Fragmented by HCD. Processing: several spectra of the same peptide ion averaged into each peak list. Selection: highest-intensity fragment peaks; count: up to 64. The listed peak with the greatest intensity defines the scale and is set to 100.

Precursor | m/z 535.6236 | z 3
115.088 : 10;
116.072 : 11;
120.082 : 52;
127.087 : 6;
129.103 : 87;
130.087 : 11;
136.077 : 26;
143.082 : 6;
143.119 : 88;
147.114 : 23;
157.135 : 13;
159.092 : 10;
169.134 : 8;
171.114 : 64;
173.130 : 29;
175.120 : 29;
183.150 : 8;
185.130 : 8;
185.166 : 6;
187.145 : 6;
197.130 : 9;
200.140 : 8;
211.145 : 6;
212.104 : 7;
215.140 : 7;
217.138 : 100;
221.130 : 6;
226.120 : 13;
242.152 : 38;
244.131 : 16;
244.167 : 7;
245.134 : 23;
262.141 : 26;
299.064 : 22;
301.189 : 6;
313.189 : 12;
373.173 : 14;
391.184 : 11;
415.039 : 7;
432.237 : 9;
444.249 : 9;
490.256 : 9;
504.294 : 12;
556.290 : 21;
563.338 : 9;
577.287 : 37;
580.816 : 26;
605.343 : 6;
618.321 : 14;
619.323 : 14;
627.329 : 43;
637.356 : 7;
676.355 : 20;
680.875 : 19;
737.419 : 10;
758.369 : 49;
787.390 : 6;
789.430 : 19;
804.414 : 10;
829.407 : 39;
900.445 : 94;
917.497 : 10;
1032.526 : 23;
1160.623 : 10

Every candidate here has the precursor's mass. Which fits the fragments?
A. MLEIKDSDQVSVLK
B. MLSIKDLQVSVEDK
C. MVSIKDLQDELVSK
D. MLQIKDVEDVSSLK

Select B (MLSIKDLQVSVEDK).

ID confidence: firm, 99%
Ion assignments: 147.114 is y1; 262.141 is y2; 391.184 is y3; 490.256 is y4; 577.287 is y5; 676.355 is y6; 804.414 is y7; 917.497 is y8; 1032.526 is y9; 1160.623 is y10; 580.816 is y10++; 637.356 is y11++; 680.875 is y12++; 737.419 is y13++; 245.134 is b2; 129.103 is y1-H2O; 130.087 is y1-NH3; 244.131 is y2-H2O; 373.173 is y3-H2O; 787.390 is y7-NH3; 217.138 is a2; 444.249 is int SIKD